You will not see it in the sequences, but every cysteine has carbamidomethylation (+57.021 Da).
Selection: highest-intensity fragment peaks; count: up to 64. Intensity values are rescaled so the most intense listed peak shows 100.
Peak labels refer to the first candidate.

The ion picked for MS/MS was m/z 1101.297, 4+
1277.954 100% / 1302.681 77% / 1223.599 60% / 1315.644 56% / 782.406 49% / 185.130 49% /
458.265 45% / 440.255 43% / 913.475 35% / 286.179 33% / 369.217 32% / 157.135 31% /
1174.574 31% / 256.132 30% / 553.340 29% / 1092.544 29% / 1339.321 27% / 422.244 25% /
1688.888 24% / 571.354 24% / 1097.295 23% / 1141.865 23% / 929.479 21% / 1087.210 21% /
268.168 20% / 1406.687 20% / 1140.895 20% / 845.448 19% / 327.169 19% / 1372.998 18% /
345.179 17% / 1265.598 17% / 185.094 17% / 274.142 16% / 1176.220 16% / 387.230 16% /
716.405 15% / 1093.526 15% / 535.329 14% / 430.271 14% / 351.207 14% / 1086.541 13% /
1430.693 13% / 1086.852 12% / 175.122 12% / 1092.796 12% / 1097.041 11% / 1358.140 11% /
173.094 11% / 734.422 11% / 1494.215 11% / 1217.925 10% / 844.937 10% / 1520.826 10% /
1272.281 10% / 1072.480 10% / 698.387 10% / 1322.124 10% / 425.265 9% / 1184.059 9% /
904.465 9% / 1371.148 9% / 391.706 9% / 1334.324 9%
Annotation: 1277.954 is y31+++; 1302.681 is y10; 1223.599 is y30+++; 1315.644 is y32+++; 782.406 is y6; 185.130 is b2; 458.265 is b5; 440.255 is b5-H2O; 913.475 is y15++; 286.179 is b3; 369.217 is b4-H2O; 157.135 is a2; 1174.574 is y29+++; 256.132 is internal ATT-H2O; 553.340 is b6-H2O; 1092.544 is y8; 1339.321 is y33+++; 1688.888 is y14; 571.354 is b6; 1097.295 is precursor-NH3++++ M+1; 929.479 is y7; 268.168 is b3-H2O; 1406.687 is y35+++; 1140.895 is y28+++; 1372.998 is y34+++; 345.179 is internal ATTA; 274.142 is internal ATT; 387.230 is b4; 716.405 is b7-H2O; 430.271 is a5; 1086.541 is y27+++; 175.122 is y1; 1097.041 is precursor-NH3++++; 173.094 is internal AT; 734.422 is b7; 844.937 is y14++; 425.265 is y3; 904.465 is y15-H2O++; 391.706 is y6++
Best hit: LATTALYFTYSALEEEMERNKDHPAFAPLYFPMELHR
Match confidence: 0.90
Molecular formula: C202H297N49O58S2
Calculated mass: 4401.1239 Da
Explained intensity: 76%
Cleavages seen: 17 of 36
Protein: Heme oxygenase 2 (HMOX2, P30519)
Residues whose order the peaks leave open: L1-A2, S11-D22, P24-A27, P28-L29, P32-E34, L35-H36

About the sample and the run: Biological source: Homo sapiens. Cleaved with trypsin. The peptide ions were fragmented by HCD.